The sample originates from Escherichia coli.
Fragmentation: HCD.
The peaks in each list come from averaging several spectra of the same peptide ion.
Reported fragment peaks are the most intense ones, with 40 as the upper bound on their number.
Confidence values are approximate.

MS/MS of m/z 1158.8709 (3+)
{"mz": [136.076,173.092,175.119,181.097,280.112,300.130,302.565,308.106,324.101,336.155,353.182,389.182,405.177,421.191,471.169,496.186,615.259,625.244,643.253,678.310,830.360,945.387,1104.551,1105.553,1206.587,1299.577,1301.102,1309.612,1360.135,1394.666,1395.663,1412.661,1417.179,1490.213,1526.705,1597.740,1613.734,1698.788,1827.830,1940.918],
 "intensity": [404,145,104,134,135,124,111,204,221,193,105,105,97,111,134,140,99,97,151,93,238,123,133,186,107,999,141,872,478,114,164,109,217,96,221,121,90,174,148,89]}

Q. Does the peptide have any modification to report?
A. Yes, as follows: carbamidomethylation on C4 and carbamidomethylation on C28.

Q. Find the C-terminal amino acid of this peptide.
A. R = arginine.

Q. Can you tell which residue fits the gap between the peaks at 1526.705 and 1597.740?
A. The gap equals 71.035 and corresponds to alanine (A), which has a residue mass of 71.037.

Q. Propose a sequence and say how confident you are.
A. TAYC[+57.0215]FITPSSYTAALETANIPEKDFSNC[+57.0215]FR (99%)

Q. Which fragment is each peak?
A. 136.076 = imm Y; 173.092 = b2; 175.119 = y1; 280.112 = int C[+57.0215]F-CO; 308.106 = int C[+57.0215]F; 324.101 = int YC[+57.0215]; 336.155 = b3; 421.191 = int C[+57.0215]FI; 471.169 = int YC[+57.0215]F; 496.186 = b4; 615.259 = a5; 625.244 = b5-H2O; 643.253 = b5; 830.360 = y6; 945.387 = y7; 1299.577 = y10; 1301.102 = y23-NH3^2; 1309.612 = y23^2; 1360.135 = y24^2; 1412.661 = y11; 1490.213 = y26^2; 1526.705 = y12; 1597.740 = y13; 1698.788 = y14; 1827.830 = y15; 1940.918 = y16

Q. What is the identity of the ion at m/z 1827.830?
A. The peak at m/z 1827.830 is assigned to y15, which represents the last 15 residues (ETANIPEKDFSNCFR), charge 1+.

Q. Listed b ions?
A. b2, b3, b4 and b5.

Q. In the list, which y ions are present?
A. y1, y6, y7, y10, y11, y12, y13, y14, y15, y16, y23, y24 and y26.